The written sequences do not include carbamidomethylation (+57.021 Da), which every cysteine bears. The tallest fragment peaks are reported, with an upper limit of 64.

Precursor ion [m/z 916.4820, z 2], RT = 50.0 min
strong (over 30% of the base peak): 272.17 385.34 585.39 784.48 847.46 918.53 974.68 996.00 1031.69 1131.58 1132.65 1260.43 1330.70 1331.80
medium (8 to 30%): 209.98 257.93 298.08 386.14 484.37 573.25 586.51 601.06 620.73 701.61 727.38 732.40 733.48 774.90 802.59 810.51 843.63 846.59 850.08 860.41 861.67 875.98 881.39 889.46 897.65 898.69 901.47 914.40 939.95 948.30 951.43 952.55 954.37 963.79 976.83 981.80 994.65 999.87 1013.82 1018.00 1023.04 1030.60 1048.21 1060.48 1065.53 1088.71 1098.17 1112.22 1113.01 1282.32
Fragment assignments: y2 (272.17) | y3 (385.34) | y4 (484.37) | y5 (585.39) | y6 (732.40) | y7 (847.46) | y8 (918.53) | y9 (1031.69) | y10 (1132.65) | y12 (1331.80) | b9 (914.40) | y8-NH3 (901.47) | b3-NH3 (298.08) | b13-H2O (1330.70)
Call: NSLGEAQTIAN[Deamidated]FTVLPR
Posterior probability: 0.90
Modified residues: deamidation on N11
Molecular formula: C80H130N22O27
Calculated mass: 1830.9476 Da
Intensity explained: 37%
Protein match: Kettin homolog (ketn-1, V6CLP5)
Protein positions: 2338-2354
Precursor neutral mass: 1830.949 Da

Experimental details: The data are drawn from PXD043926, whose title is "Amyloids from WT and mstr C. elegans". Material from Caenorhabditis elegans was analysed. Experimental condition: strain: N2; genotype: wild type; material: whole worms; time: young adult; extract: amyloid enrichment (water-recovered, NaCl-precipitated insoluble fraction). Digestion was done with trypsin. The fragmentation method was HCD, and the measurements were made on Orbitrap Fusion Lumos. The fragment scans are low resolution (about ±0.5 m/z).